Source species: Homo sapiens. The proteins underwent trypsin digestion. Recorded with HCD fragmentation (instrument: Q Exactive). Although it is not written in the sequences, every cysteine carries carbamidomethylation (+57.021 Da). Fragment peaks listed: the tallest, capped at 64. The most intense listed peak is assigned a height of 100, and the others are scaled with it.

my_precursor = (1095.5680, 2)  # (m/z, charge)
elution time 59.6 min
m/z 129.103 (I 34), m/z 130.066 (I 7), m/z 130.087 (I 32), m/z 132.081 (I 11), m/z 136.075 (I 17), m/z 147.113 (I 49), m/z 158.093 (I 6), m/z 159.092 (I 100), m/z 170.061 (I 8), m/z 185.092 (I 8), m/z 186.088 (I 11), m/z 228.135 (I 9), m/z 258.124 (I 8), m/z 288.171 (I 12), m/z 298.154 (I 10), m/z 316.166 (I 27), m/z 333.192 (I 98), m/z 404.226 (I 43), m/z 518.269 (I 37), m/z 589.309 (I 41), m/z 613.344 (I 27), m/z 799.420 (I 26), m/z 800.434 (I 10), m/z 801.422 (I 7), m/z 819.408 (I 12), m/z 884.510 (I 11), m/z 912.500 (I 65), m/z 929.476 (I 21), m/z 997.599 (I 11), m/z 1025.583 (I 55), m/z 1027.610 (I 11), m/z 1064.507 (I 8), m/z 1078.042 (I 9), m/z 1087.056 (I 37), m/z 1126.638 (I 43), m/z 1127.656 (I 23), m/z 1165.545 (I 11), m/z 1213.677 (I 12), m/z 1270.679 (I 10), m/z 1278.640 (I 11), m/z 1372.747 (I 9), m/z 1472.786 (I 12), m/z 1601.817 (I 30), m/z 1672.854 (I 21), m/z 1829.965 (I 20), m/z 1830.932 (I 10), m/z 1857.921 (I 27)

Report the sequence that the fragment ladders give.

The neutral mass is 2189.121 Da for the 2+ precursor at m/z 1095.5680.

Reading the y ions from the C-terminus, with water plus a proton (19.018) as the start:
y1 147.113: +128.095 = K
y2 333.192: +186.079 = W
y3 404.226: +71.034 = A
y4 518.269: +114.043 = N
y5 589.309: +71.040 = A
y7 819.408: +230.099 = tentatively E + T, or M + V, order unknown
y? 1064.507: +245.099 = tentatively M + N, order unknown
y? 1165.545: +101.038 = T
y? 1278.640: +113.095 = L/I
From the last y ion to the intact peptide (MH+): 911.49 = a gap, left open

Starting from a proton (1.007), the b series reads from the N-terminus:
b? 613.344: +612.337 = a gap, left open
b? 799.420: +186.076 = W
b? 912.500: +113.080 = L/I
b? 1025.583: +113.083 = L/I
b? 1126.638: +101.055 = T
b? 1213.677: +87.039 = S
b? 1270.679: +57.002 = G
b? 1472.786: +202.107 = tentatively T + T
b? 1601.817: +129.031 = E
b? 1672.854: +71.037 = A
b? 1857.921: +185.067 = tentatively A + N, or G + Q, order unknown
From the last b ion to the whole peptide (MH+ - H2O): 314.20 = a gap, left open

Across the two ladders, b 1270.679 to the complement of y 819.408: 101.05 = T
Across the two ladders, b 1472.786 to the complement of y 819.408: 101.06 = T

Together the steps give <612.337>WLLTSGTTEANAWK, with each open stretch written as its mass. Mass does not tell L from I, so L stands for either.

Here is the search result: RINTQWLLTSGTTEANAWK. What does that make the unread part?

RINTQ accounts for the 612.337 gap (calc. 612.334).
Its calculated mass is 2189.123 Da, and the precursor gives 2189.121.

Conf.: confident
Ions assigned: 147.11: y1; 333.19: y2; 404.23: y3; 518.27: y4; 589.31: y5; 819.41: y7; 1064.51: y10; 1165.55: y11; 1278.64: y12; 613.34: b5; 799.42: b6; 912.50: b7; 1025.58: b8; 1126.64: b9; 1213.68: b10; 1270.68: b11; 1472.79: b13; 1601.82: b14; 801.42: b14^2; 1672.85: b15; 1857.92: b17; 929.48: b17^2; 129.10: y1-H2O; 130.09: y1-NH3; 316.17: y2-NH3; 884.51: a7; 997.60: a8; 1087.06: precursor-NH3^2; 158.09: internal-AN-CO; 186.09: internal-AN; 228.14: internal-IN; 258.12: internal-AW; 159.09: imm. W